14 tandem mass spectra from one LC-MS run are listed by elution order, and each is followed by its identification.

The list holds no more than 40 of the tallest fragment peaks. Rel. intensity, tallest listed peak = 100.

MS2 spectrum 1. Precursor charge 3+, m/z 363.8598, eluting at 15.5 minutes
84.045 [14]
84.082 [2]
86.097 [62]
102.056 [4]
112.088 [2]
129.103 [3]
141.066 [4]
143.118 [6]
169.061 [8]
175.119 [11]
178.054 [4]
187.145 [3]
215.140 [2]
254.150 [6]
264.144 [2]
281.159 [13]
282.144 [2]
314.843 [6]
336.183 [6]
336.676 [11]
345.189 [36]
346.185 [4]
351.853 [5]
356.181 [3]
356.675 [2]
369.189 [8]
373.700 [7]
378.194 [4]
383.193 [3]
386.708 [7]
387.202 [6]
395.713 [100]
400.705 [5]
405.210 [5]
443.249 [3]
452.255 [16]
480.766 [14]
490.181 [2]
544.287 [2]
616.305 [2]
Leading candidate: EGLTQRTER [99%]
Share of listed intensity explained: 82%; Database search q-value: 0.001; Protein: Large ribosomal subunit protein mL45 (Mrpl45, Q9D0Q7); Species: Mus musculus
Peak labels:
- y1 +R, 175.12
- y3 +TE, 405.21
- y4²⁺ +R, 281.16
- y5²⁺ +Q, 345.19
- y6²⁺ +T, 395.71
- y6³⁺, 264.14
- y7²⁺ +L, 452.26
- y8²⁺ +G, 480.77
- y3-H2O, 387.20
- y4-NH3, 544.29
- y5-H2O²⁺, 336.18
- y5-NH3²⁺, 336.68
- y6-H2O²⁺, 386.71
- y7-H2O²⁺, 443.25
- b2-H2O, 169.06
- b3-H2O, 282.14
- b4-H2O, 383.19
- a1, 102.06
- int LT-CO, 187.15
- int LT, 215.14
- imm E-H2O, 84.05
- imm L/I, 86.10
- imm R-NH3, 112.09

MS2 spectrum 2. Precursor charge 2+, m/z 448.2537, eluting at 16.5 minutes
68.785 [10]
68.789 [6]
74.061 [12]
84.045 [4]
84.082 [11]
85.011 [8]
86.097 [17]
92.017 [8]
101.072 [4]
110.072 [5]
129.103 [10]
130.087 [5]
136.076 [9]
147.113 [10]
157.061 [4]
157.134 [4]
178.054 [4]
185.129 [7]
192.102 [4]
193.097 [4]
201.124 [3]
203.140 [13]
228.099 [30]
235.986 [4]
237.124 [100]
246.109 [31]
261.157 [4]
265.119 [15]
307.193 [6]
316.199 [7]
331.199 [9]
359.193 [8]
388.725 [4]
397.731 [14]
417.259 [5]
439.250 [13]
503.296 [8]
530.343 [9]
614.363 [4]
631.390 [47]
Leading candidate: TYTIRNK [99%]
Share of listed intensity explained: 63%; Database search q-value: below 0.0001; Protein: Amine oxidase [flavin-containing] B (Maob, Q8BW75); Species: Mus musculus
Peak labels:
- y1 +K, 147.11
- y2 +N, 261.16
- y3 +R, 417.26
- y4 +I, 530.34
- y5 +T, 631.39
- y5²⁺, 316.20
- y6²⁺ +Y, 397.73
- b2 +TY, 265.12
- y1-H2O, 129.10
- y1-NH3, 130.09
- y5-NH3, 614.36
- y5-H2O²⁺, 307.19
- y6-H2O²⁺, 388.73
- a1, 74.06
- a2, 237.12
- parent-H2O²⁺, 439.25
- imm K-NH3, 84.08
- imm L/I, 86.10
- imm Y, 136.08

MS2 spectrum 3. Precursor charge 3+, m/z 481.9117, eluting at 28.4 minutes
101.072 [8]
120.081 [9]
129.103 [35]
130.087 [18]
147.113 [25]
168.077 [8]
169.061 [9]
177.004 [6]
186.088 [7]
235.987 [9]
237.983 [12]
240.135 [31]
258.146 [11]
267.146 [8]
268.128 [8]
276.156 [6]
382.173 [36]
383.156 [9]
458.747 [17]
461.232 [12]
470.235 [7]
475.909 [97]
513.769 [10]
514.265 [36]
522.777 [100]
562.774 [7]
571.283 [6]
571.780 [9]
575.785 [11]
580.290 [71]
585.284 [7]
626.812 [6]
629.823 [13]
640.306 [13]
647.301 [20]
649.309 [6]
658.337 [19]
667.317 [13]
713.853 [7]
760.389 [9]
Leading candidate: QGVDQRLGEGQEK [99%]
Share of listed intensity explained: 87%; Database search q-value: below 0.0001; Protein: Perilipin-3 (Plin3, Q9DBG5); Species: Mus musculus
Peak labels:
- y1 +K, 147.11
- y2 +E, 276.16
- y4 +GQ, 461.23
- y6 +GE, 647.30
- y7 +L, 760.39
- y8²⁺ +R, 458.75
- y9²⁺ +Q, 522.78
- y10²⁺ +D, 580.29
- y11²⁺ +V, 629.82
- y12²⁺ +G, 658.34
- b2 +QG, 186.09
- b12²⁺, 649.31
- y1-H2O, 129.10
- y1-NH3, 130.09
- y2-H2O, 258.15
- y9-H2O²⁺, 513.77
- y9-NH3²⁺, 514.27
- y10-H2O²⁺, 571.28
- y10-NH3²⁺, 571.78
- b2-H2O, 168.08
- b2-NH3, 169.06
- b3-H2O, 267.15
- b3-NH3, 268.13
- b4-H2O, 382.17
- b4-NH3, 383.16
- b6-NH3, 667.32
- b11-H2O²⁺, 575.79
- b12-H2O²⁺, 640.31
- a1, 101.07
- parent-H2O³⁺, 475.91

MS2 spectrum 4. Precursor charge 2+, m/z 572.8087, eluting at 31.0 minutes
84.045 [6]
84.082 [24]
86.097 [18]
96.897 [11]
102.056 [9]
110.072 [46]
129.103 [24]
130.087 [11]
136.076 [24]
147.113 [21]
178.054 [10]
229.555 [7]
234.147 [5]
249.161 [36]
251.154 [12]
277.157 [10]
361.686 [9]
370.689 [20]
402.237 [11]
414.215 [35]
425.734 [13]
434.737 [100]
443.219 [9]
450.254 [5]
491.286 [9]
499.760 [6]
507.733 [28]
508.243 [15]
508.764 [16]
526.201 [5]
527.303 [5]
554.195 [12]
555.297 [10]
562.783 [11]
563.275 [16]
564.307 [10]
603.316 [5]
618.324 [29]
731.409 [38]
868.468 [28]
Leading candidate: YLHLAREDK [99%]
Share of listed intensity explained: 70%; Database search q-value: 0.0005; Protein: Presequence protease, mitochondrial (Pitrm1, Q8K411); Species: Mus musculus
Peak labels:
- y1 +K, 147.11
- y5, 618.32
- y6 +L, 731.41
- y7 +H, 868.47
- y7²⁺, 434.74
- y8²⁺ +L, 491.29
- b2 +YL, 277.16
- b3 +H, 414.22
- b4 +L, 527.30
- b8²⁺, 499.76
- y1-H2O, 129.10
- y1-NH3, 130.09
- y7-H2O²⁺, 425.73
- a2, 249.16
- int LH, 251.15
- imm E-H2O, 84.05
- imm K-NH3, 84.08
- imm L/I, 86.10
- imm E, 102.06
- imm H, 110.07
- imm Y, 136.08

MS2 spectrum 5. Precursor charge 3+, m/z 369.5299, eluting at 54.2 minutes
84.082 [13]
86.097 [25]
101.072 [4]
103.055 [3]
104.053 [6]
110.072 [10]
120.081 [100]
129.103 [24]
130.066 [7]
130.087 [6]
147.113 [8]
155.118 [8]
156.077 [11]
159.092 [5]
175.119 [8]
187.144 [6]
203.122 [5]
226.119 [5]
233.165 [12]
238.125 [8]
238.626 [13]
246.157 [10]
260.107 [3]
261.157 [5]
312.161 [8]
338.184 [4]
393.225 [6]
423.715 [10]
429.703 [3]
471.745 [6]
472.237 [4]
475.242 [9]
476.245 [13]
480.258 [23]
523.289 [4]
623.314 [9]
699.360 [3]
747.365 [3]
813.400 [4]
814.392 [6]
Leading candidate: FLRENWNK [98%]
Share of listed intensity explained: 56%; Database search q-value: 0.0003; Protein: Endoplasmic reticulum aminopeptidase 1 (Erap1, Q9EQH2); Species: Mus musculus
Peak labels:
- y1 +K, 147.11
- y7²⁺, 480.26
- b2 +FL, 261.16
- b6²⁺, 423.72
- y1-H2O, 129.10
- y1-NH3, 130.09
- y7-NH3²⁺, 471.75
- a2, 233.17
- imm K-NH3, 84.08
- imm L/I, 86.10
- imm F, 120.08
- imm W, 159.09

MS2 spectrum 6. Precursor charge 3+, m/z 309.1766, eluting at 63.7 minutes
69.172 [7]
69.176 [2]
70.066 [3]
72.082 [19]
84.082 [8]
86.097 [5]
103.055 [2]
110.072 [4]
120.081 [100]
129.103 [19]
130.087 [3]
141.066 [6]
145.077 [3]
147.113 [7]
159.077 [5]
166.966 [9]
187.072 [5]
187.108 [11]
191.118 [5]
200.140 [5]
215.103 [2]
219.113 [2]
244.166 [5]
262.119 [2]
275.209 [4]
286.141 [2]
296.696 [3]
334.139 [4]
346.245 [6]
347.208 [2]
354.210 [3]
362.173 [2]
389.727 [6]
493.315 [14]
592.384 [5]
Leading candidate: FADVFAKK [99%]
Share of listed intensity explained: 84%; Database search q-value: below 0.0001; Protein: Alpha-methylacyl-CoA racemase (Amacr, O09174); Species: Mus musculus
Peak labels:
- y1 +K, 147.11
- y2 +K, 275.21
- y3 +A, 346.25
- y4 +F, 493.32
- y5 +V, 592.38
- y5²⁺, 296.70
- y6²⁺ +D, 354.21
- y7²⁺ +A, 389.73
- b2 +FA, 219.11
- b3 +D, 334.14
- y1-H2O, 129.10
- y1-NH3, 130.09
- a2, 191.12
- int AD-CO, 159.08
- int AD, 187.07
- int DV-CO, 187.11
- int AK, 200.14
- int DV, 215.10
- int ADV, 286.14
- int FAK, 347.21
- int DVF, 362.17
- imm V, 72.08
- imm K-NH3, 84.08
- imm F, 120.08

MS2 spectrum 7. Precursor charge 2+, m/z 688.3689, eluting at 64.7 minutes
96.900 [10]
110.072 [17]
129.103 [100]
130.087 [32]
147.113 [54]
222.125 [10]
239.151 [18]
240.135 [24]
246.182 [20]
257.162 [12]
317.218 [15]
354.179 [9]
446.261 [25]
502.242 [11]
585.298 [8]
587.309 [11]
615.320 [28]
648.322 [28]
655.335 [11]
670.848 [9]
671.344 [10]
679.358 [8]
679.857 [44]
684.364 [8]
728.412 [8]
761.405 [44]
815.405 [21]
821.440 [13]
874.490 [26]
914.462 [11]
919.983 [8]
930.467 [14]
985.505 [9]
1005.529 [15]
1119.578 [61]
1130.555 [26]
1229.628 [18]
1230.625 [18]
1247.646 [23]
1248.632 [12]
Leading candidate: KQNMILSDEAVK [99%]
Share of listed intensity explained: 80%; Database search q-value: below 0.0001; Protein: Transport and Golgi organization protein 1 homolog (Mia3, Q8BI84); Species: Mus musculus
Peak labels:
- y1 +K, 147.11
- y2 +V, 246.18
- y3 +A, 317.22
- y4 +E, 446.26
- y6 +SD, 648.32
- y7 +L, 761.41
- y8 +I, 874.49
- y9 +M, 1005.53
- y10 +N, 1119.58
- y11 +Q, 1247.65
- b2 +KQ, 257.16
- b4 +NM, 502.24
- b5 +I, 615.32
- b6 +L, 728.41
- b8 +SD, 930.47
- b10 +EA, 1130.56
- b11 +V, 1229.63
- y1-H2O, 129.10
- y1-NH3, 130.09
- y11-NH3, 1230.63
- b2-H2O, 239.15
- b2-NH3, 240.14
- b3-NH3, 354.18
- parent-H2O²⁺, 679.36
- parent-NH3²⁺, 679.86
Likely interfering peptide: TTTSAVMVHC(+57.02)LR/2 at m/z 688.35, with y4 585.30, y5 684.36, y6 815.41, y8 985.51

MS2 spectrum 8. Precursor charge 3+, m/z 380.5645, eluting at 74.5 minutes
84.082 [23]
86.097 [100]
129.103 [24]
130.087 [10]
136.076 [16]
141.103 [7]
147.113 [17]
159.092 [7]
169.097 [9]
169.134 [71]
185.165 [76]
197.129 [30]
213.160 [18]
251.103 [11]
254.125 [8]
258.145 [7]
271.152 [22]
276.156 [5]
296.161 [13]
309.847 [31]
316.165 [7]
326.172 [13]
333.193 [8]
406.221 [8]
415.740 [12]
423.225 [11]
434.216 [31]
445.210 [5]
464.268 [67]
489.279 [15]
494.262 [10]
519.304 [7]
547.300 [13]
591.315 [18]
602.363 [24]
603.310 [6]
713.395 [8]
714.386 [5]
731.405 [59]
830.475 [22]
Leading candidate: VLPVELGREK [99%]
Share of listed intensity explained: 75%; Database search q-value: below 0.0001; Protein: Acyl-CoA (8-3)-desaturase (Fads1, Q920L1); Species: Mus musculus
Peak labels:
- y1 +K, 147.11
- y2 +E, 276.16
- y4 +GR, 489.28
- y5 +L, 602.36
- y6 +E, 731.41
- y7 +V, 830.48
- y7²⁺, 415.74
- y8²⁺ +P, 464.27
- y8³⁺, 309.85
- b2 +VL, 213.16
- y1-H2O, 129.10
- y1-NH3, 130.09
- y2-H2O, 258.15
- y6-H2O, 713.40
- y6-NH3, 714.39
- a2, 185.17
- int PV-CO, 169.13
- int PV, 197.13
- int PVE, 326.17
- imm K-NH3, 84.08
- imm L/I, 86.10
Likely interfering peptide: NRYLPAFEK/3 at m/z 379.87, with b2 271.15, y3 423.23, b3 434.22, y4 494.26, b4 547.30, y5 591.32

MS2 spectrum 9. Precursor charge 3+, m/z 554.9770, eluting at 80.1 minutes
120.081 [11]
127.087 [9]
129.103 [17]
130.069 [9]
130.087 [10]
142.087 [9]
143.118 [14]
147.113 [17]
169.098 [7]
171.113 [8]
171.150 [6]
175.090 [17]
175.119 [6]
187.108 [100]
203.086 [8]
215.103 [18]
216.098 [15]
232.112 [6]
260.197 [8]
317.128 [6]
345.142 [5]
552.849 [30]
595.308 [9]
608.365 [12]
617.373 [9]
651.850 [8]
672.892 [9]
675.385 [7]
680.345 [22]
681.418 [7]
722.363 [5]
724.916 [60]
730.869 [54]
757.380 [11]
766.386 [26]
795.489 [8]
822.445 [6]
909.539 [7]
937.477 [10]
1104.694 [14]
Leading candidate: DVSQEPLVHREILK [90%]
Share of listed intensity explained: 54%; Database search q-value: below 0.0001; Protein: ATP-binding cassette sub-family A member 6 (Abca6, Q8K441); Species: Mus musculus
Peak labels:
- y1 +K, 147.11
- y2 +L, 260.20
- y6, 795.49
- y9 +PLV, 1104.69
- y9²⁺, 552.85
- y10²⁺ +E, 617.37
- y12²⁺ +SQ, 724.92
- b2 +DV, 215.10
- y1-H2O, 129.10
- y1-NH3, 130.09
- y10-H2O²⁺, 608.37
- y11-NH3²⁺, 672.89
- a2, 187.11
- int SQ, 216.10
- int SQE, 345.14

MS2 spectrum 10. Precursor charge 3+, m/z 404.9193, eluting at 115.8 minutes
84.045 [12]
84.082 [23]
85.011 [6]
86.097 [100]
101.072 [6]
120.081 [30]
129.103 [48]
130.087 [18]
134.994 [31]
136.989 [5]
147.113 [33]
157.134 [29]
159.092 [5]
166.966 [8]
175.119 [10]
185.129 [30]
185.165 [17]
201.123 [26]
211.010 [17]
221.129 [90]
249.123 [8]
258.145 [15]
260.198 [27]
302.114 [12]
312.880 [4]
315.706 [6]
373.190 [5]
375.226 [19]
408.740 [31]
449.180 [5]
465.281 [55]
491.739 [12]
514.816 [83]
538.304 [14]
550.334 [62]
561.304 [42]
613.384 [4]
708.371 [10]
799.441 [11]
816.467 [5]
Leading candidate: LAVIGEVLSRR [99%]
Share of listed intensity explained: 48%; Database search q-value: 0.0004; Protein: Mitofusin-1 (Mfn1, Q811U4); Species: Mus musculus
Peak labels:
- y1 +R, 175.12
- y5²⁺, 315.71
- y7 +GE, 816.47
- y7²⁺, 408.74
- y8²⁺ +I, 465.28
- y9²⁺ +V, 514.82
- y10²⁺ +A, 550.33
- b2 +LA, 185.13
- y5-NH3, 613.38
- y7-NH3, 799.44
- a2, 157.13
- int LS, 201.12
- imm E-H2O, 84.05
- imm L/I, 86.10

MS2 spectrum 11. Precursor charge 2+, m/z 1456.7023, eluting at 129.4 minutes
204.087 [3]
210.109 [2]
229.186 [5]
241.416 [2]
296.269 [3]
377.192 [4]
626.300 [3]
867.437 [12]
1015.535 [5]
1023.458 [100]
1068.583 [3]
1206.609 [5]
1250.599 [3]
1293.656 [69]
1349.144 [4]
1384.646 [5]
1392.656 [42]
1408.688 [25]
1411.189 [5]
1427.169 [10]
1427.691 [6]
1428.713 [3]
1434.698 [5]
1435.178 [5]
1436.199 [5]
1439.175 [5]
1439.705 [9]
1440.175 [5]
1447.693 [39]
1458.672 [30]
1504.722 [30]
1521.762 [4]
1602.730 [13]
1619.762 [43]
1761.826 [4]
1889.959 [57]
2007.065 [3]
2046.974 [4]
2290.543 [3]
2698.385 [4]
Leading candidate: GYRHWHADLRPDDSPLEAGLAFTC(+57.02)K [90%]
Share of listed intensity explained: 68%; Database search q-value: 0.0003; Protein: Sarcosine dehydrogenase, mitochondrial (Sardh, Q99LB7); Species: Mus musculus
Peak labels:
- y5, 626.30
- y8 +AGL, 867.44
- y11 +PLE, 1206.61
- y12 +S, 1293.66
- y13 +D, 1408.69
- y17, 1889.96
- b3 +GYR, 377.19
- b8, 1023.46
- b12, 1504.72
- b13 +D, 1619.76
- b13-NH3, 1602.73
- parent-H2O²⁺, 1447.69

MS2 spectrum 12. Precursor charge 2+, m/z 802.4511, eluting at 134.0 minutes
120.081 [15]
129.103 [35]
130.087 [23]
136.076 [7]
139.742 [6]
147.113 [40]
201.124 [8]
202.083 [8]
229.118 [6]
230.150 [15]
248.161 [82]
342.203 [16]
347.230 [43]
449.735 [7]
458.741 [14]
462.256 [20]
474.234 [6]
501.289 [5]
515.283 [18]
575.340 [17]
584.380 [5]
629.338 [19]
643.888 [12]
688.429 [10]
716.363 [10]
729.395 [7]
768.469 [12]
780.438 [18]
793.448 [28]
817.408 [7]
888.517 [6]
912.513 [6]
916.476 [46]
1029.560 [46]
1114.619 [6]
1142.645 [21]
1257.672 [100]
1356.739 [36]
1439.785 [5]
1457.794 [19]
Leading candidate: TSERLETVILDVTK [99%]
Share of listed intensity explained: 88%; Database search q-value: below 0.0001; Protein: Cis-retinol/3alpha hydroxysterol short-chain dehydrogenase-like protein (Rdh16f2, Q8K3M1); Species: Mus musculus
Peak labels:
- y1 +K, 147.11
- y2 +T, 248.16
- y3 +V, 347.23
- y4 +D, 462.26
- y5 +L, 575.34
- y6 +I, 688.43
- y11²⁺, 643.89
- b4, 474.23
- b6 +LE, 716.36
- b7 +T, 817.41
- b8 +V, 916.48
- b8²⁺, 458.74
- b9 +I, 1029.56
- b9²⁺, 515.28
- b10 +L, 1142.65
- b11 +D, 1257.67
- b11²⁺, 629.34
- b12 +V, 1356.74
- b13 +T, 1457.79
- b13²⁺, 729.40
- y1-H2O, 129.10
- y1-NH3, 130.09
- y2-H2O, 230.15
- b8-H2O²⁺, 449.74
- b13-H2O, 1439.79
- parent-H2O²⁺, 793.45
- int TV, 201.12
- int LD, 229.12
- int ILD, 342.20

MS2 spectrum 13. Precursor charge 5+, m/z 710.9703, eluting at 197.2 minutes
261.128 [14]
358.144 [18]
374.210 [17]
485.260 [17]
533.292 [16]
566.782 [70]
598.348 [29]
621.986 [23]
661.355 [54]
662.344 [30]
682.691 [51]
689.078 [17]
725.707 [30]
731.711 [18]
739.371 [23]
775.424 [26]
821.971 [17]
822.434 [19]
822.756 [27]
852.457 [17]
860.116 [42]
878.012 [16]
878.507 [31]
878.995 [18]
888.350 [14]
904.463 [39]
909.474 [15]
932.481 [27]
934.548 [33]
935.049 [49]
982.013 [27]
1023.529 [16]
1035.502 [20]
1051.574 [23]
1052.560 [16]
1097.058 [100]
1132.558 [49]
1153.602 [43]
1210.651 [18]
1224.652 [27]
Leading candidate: ALHEQRLEEWRSSLQVTELLPMEIESGLEK [90%]
Share of listed intensity explained: 45%; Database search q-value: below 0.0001; Protein: Complex I assembly factor TIMMDC1, mitochondrial (Timmdc1, Q8BUY5); Species: Mus musculus
Peak labels:
- y5, 533.29
- y6 +E, 662.34
- y7 +I, 775.42
- y8 +E, 904.46
- y9 +M, 1035.50
- y10 +P, 1132.56
- y10²⁺, 566.78
- b15²⁺, 932.48
- b15³⁺, 621.99
- b16²⁺ +V, 982.01
- b18²⁺ +TE, 1097.06
- b18³⁺, 731.71
- b19²⁺ +L, 1153.60
- b17-H2O²⁺, 1023.53
- int PME, 358.14

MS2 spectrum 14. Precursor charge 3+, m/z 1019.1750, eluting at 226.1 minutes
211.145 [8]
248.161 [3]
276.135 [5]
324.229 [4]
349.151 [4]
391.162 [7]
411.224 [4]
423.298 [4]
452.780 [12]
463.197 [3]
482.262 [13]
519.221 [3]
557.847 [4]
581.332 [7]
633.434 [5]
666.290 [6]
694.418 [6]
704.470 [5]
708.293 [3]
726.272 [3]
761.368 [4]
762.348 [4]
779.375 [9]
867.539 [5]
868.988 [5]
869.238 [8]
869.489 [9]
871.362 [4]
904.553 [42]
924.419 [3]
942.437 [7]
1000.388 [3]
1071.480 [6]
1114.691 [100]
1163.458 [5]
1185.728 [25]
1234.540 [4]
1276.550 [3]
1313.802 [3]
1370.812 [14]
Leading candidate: GFADQFLYEYSSNYGQAPLPLLVAYTK [99%]
Share of listed intensity explained: 85%; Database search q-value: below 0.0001; Protein: Vitamin D-binding protein (Gc, P21614); Species: Mus musculus
Peak labels:
- y2 +TK, 248.16
- y3 +Y, 411.22
- y4 +A, 482.26
- y5 +V, 581.33
- y6 +L, 694.42
- y8 +PL, 904.55
- y8²⁺, 452.78
- y10 +PL, 1114.69
- y10²⁺, 557.85
- y11 +A, 1185.73
- y13 +GQ, 1370.81
- b3 +GFA, 276.14
- b4 +D, 391.16
- b5 +Q, 519.22
- b6 +F, 666.29
- b7 +L, 779.38
- b8 +Y, 942.44
- b9 +E, 1071.48
- b10 +Y, 1234.54
- b7-H2O, 761.37
- b7-NH3, 762.35
- b8-H2O, 924.42
- int PL, 211.15
- int LPL, 324.23
- int YGQ, 349.15
- int PLLV, 423.30
- int NYGQ, 463.20
- int PLPLLV, 633.43

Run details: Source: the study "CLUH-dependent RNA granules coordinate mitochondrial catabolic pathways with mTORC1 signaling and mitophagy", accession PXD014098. Species: Mus musculus. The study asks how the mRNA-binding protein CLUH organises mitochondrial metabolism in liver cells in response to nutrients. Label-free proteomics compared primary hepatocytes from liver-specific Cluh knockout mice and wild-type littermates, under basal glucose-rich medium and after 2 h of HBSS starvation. Recorded for this sample: material: primary hepatocytes; genotype: liver-specific Cluh knockout. The protease used was trypsin. Fragmentation was carried out by HCD, with Q Exactive as the instrument.